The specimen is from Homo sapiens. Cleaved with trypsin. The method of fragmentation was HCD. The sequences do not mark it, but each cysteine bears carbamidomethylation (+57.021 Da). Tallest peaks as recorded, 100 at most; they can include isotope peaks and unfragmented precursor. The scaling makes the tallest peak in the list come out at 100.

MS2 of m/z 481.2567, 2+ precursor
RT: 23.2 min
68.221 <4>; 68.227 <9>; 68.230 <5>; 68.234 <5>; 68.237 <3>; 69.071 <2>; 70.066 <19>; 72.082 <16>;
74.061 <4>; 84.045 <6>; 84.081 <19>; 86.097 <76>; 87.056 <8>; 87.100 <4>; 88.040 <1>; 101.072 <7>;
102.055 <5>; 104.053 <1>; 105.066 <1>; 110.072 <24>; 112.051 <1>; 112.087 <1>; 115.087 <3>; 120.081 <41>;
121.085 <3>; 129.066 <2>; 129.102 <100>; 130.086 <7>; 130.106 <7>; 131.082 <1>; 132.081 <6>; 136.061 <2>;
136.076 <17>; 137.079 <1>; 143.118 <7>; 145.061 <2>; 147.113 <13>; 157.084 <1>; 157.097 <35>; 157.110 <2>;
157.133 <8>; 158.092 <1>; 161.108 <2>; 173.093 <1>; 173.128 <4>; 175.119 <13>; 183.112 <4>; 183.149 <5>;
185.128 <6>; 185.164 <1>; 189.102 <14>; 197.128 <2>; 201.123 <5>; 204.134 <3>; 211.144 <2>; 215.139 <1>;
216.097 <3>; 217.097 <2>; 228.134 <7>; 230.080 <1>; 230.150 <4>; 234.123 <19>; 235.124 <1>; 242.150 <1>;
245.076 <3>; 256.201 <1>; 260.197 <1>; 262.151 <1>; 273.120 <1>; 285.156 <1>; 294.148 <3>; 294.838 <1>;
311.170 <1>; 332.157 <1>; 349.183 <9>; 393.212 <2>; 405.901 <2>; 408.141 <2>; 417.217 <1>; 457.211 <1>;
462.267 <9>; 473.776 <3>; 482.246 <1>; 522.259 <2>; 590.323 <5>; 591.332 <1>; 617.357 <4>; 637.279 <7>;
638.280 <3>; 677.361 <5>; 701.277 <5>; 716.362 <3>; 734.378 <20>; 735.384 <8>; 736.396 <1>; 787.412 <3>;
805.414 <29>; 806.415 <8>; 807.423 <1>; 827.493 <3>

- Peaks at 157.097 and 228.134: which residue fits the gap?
  The peaks are 71.037 apart, matching alanine (A) with residue mass 71.037.

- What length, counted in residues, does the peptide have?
  Number of residues: 9.

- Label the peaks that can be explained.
  175.119,y1
262.151,y2
349.183,y3
462.267,y4
590.323,y5
677.361,y6
734.378,y7
805.414,y8
157.097,b1
228.134,b2
285.156,b3
157.110,y1-18
158.092,y1-17
332.157,y3-17
716.362,y7-18
787.412,y8-18
129.102,a1
129.066,AG internal
145.061,GS internal
173.128,LS-28 internal
183.112,LS-18 internal
201.123,LS internal
216.097,SQ internal
242.150,QL internal
273.120,GSQ internal
84.045,imm Q-17
86.097,imm L/I
101.072,imm Q
112.087,imm R-17
87.100,imm L/I iso1
130.106,a1 iso1
735.384,y7 iso1
806.415,y8 iso1
807.423,y8 iso2

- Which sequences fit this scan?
  1. [Carbamyl]-IAGSQLSSR (prob. 99%)

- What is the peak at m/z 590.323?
  For m/z 590.323, the assignment is y5: the last 5 residues (QLSSR), charge 1+.

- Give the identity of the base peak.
  What appears at m/z 129.102 is a1, namely the first residue (I), charge 1+, minus CO.

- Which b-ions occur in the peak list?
  b1, b2 and b3.